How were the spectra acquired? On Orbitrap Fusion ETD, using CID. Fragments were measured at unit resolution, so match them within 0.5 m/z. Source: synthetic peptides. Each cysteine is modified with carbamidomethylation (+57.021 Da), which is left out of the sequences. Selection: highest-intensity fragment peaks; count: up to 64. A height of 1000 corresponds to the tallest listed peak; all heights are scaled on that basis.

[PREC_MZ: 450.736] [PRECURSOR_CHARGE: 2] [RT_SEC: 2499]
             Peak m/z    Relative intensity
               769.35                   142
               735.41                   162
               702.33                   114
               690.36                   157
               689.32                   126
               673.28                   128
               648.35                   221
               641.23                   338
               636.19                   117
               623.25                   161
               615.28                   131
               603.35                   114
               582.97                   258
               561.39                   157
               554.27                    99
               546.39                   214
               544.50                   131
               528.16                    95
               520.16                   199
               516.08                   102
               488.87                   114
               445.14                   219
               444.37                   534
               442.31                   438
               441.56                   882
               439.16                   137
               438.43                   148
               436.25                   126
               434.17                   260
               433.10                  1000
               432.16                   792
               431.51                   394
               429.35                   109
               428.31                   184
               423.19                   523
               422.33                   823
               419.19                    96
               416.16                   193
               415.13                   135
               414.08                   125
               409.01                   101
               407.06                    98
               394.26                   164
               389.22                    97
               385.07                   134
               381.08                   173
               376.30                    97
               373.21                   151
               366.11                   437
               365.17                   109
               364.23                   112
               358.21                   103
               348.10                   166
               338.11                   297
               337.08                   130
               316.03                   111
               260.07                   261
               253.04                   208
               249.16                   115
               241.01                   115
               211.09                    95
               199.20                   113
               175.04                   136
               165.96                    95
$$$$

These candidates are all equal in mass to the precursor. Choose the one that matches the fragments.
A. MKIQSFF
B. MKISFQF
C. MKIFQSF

Candidate C. Match counts for b and y ions: 8 for A, 9 for B and 12 for C.

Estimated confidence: secure
Peak labels: y1 at 165.96, y2 at 253.04, y3 at 381.08, y4 at 528.16, y5 at 641.23, y6 at 769.35, b2 at 260.07, b3 at 373.21, b4 at 520.16, b5 at 648.35, b6 at 735.41, y5-H2O at 623.25, precursor-H2O²⁺ at 441.56